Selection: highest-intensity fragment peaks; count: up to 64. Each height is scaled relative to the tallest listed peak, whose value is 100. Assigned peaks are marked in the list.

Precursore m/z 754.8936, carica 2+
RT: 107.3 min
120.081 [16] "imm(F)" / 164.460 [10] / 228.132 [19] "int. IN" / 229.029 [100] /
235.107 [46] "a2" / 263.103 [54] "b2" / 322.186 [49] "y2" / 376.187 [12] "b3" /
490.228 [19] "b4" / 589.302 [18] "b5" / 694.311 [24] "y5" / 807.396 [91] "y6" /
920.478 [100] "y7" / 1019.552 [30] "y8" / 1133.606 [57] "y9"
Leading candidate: DFINVILQEDFR [99%]
Elemental formula: C69H105N17O21 | Theoretical neutral mass: 1507.7671 Da | Error: +3.7 ppm | Matched intensity: 83% | Cleavages seen: 7 of 11 | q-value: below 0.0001 | From protein: Kalirin (KALRN, O60229) | Position in protein: 2913-2924 | Protein's organism: Homo sapiens | Neutral mass: 1507.773 Da | Order taken from the database: D1-F2, Q8-D10, F11-R12

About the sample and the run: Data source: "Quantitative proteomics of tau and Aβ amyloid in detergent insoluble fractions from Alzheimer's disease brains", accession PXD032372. Sample organism: Homo sapiens. 1% sarkosyl extraction of frontal cortex, 100,000g pellet, trypsin or Lys-N digestion, stable isotope labelled standards, label-free LC-MS/MS on Orbitrap. Sample conditions: material: frontal cortex; clinical group: Alzheimer's disease. Digestion enzyme: trypsin. Data were collected with HCD fragmentation on Orbitrap Eclipse.